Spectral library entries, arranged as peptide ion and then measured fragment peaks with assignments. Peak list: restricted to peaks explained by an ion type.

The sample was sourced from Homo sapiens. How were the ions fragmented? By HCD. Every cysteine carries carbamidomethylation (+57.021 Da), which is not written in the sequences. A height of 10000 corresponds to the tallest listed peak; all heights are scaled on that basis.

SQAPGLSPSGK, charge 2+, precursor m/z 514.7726
#1 129.102 ... 1349 "y1-H2O"
#2 130.086 ... 744 "y1-NH3"
#3 147.113 ... 1230 "y1"
#4 199.071 ... 979 "b2-NH3"
#5 204.135 ... 591 "y2"
#6 216.098 ... 10000 "b2"
#7 287.135 ... 2708 "b3"
#8 371.708 ... 3120 "y8^2"
#9 388.220 ... 2749 "y4"
#10 407.228 ... 522 "y9^2"
#11 475.252 ... 1476 "y5"
#12 645.356 ... 1232 "y7"
#13 724.400 ... 567 "y8-H2O"
#14 742.410 ... 8755 "y8"
#15 813.447 ... 3577 "y9"
Estimated confidence: secure, 99%

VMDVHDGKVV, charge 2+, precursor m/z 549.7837
#1 104.053 ... 819 "imm. M"
#2 110.071 ... 2477 "imm. H"
#3 118.086 ... 1683 "y1"
#4 186.123 ... 781 "internal GK"
#5 203.121 ... 10000 "a2"
#6 217.154 ... 2832 "y2"
#7 231.116 ... 3169 "b2"
#8 253.092 ... 1550 "internal HD"
#9 327.681 ... 981 "y6^2"
#10 346.142 ... 4561 "b3"
#11 352.160 ... 1390 "internal DVH"
#12 400.218 ... 934 "internal DGKV"
#13 434.729 ... 1177 "y8^2"
#14 438.210 ... 2428 "internal HDGK"
#15 441.710 ... 2333 "b8^2"
#16 467.184 ... 958 "internal DVHD"
#17 491.244 ... 2302 "b9^2"
#18 500.250 ... 1401 "y9^2"
#19 517.298 ... 851 "y5"
#20 554.270 ... 786 "a5"
#21 582.269 ... 862 "b5"
#22 636.350 ... 779 "y6-H2O"
#23 654.357 ... 2791 "y6"
#24 697.295 ... 1149 "b6"
#25 753.428 ... 849 "y7"
#26 864.402 ... 842 "b8-H2O"
#27 868.449 ... 2627 "y8"
#28 882.410 ... 2983 "b8"
#29 999.494 ... 1216 "y9"
Estimated confidence: secure, 99%